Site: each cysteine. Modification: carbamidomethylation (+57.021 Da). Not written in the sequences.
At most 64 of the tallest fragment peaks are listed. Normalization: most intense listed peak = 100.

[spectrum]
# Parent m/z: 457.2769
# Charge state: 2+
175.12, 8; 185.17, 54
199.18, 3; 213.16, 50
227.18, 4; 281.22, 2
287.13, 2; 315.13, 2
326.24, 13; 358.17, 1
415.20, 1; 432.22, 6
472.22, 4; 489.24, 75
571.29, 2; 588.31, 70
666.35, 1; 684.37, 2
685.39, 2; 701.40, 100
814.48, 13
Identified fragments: 175.12 y1 +R | 432.22 y4 +GAE | 489.24 y5 +G | 588.31 y6 +V | 701.40 y7 +L | 814.48 y8 +L | 213.16 b2 +VL | 326.24 b3 +L | 287.13 y2-17 | 358.17 y3-17 | 415.20 y4-17 | 472.22 y5-17 | 571.29 y6-17 | 684.37 y7-17 | 185.17 a2 | 199.18 internal LL-28 | 227.18 internal LL | 315.13 internal GGAE
What it could be:
1. VLLVGGAER (0.99)
PTMs: none
Molecular formula: C40H72N12O12
Share of listed intensity explained: 99%
Bond coverage: 6 of 8
Precursor neutral mass: 912.539 Da

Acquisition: Species listed for the study: Spodoptera frugiperda and Trichoplusia ni. The protein sample was treated with trypsin for digestion. Fragment m/z values are singly charged equivalents where a charge could be assigned, and as recorded otherwise.